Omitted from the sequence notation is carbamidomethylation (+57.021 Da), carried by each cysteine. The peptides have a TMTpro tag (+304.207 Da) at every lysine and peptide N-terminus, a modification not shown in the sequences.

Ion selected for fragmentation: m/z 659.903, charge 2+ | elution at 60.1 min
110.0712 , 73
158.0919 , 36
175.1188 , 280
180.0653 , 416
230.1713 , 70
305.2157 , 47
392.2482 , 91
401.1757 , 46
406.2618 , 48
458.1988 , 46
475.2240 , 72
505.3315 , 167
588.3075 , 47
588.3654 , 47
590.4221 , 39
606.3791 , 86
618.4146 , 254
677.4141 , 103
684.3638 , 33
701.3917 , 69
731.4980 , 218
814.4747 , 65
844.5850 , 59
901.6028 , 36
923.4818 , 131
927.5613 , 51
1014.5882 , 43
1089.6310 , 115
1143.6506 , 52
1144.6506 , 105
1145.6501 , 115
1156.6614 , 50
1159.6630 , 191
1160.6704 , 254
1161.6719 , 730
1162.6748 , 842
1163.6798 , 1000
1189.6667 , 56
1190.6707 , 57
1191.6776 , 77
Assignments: y1-NH3 = 158.0919, y1 = 175.1188, tag ion = 305.2157, b1 = 392.2482, y3-NH3 = 401.1757, y4-NH3 = 458.1988, y4 = 475.2240, b2 = 505.3315, y5 = 588.3075, a3 = 590.4221, b3 = 618.4146, y6-NH3 = 684.3638, y6 = 701.3917, b4 = 731.4980, y7 = 814.4747, b5 = 844.5850, b6 = 901.6028, y8 = 927.5613
Rank 1: SLLLLGNER
P(correct): 99%
Modified residues: only the fixed ones
Matched intensity: 26%
Bonds covered: 7 of 8
From protein: tRNA (guanosine(18)-2'-O)-methyltransferase TARBP1 (TARBP1, Q13395)
Residues: 1561-1569
Order not fixed by the main ion series: N7-E8

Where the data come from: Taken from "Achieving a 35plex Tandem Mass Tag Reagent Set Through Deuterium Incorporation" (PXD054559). This one is from Homo sapiens. The sample: material: cells. Peptides were produced with trypsin as the protease. Method used for fragmentation: HCD.